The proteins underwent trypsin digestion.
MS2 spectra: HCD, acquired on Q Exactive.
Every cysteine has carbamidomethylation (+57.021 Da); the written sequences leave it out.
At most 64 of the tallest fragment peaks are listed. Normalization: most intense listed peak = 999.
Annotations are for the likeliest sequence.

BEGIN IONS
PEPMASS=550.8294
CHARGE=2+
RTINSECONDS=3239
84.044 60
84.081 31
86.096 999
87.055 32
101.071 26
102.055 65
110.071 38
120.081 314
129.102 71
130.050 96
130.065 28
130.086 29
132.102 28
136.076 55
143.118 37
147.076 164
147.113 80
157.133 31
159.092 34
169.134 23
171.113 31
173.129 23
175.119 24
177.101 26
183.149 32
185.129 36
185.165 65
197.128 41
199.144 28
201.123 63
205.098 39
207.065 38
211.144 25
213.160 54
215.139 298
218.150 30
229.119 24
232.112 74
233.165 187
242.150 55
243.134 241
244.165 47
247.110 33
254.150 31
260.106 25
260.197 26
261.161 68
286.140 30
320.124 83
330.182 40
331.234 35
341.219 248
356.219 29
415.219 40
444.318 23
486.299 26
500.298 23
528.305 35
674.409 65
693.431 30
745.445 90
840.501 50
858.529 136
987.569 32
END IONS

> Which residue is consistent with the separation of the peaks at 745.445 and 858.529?
Spacing 113.084 -> leucine or isoleucine (L/I), residue mass 113.084.

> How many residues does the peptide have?
The peptide is 10 residues long.

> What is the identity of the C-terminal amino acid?
Lysine (K)

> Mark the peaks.
147.113 y_1 +K
218.150 y_2 +A
331.234 y_3 +L
444.318 y_4 +L
674.409 y_6 +TE
745.445 y_7 +A
858.529 y_8 +L
987.569 y_9 +E
243.134 b_2 +LE
356.219 b_3 +L
528.305 b_5 +AT
129.102 y_1-H2O
130.086 y_1-NH3
201.123 y_2-NH3
215.139 a_2
157.133 LA-CO internal
185.129 LA internal
415.219 ELAT internal
84.044 Imm-E-H2O
84.081 Imm-K-NH3
86.096 Imm-L/I
102.055 Imm-E

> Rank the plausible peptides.
LELATELLAK (99%)

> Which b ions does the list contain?
b2, b3 and b5.

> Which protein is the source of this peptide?
Phosphoglycerate kinase 1, chloroplastic (PGK1, Q9LD57, Arabidopsis thaliana), residues 323 to 332.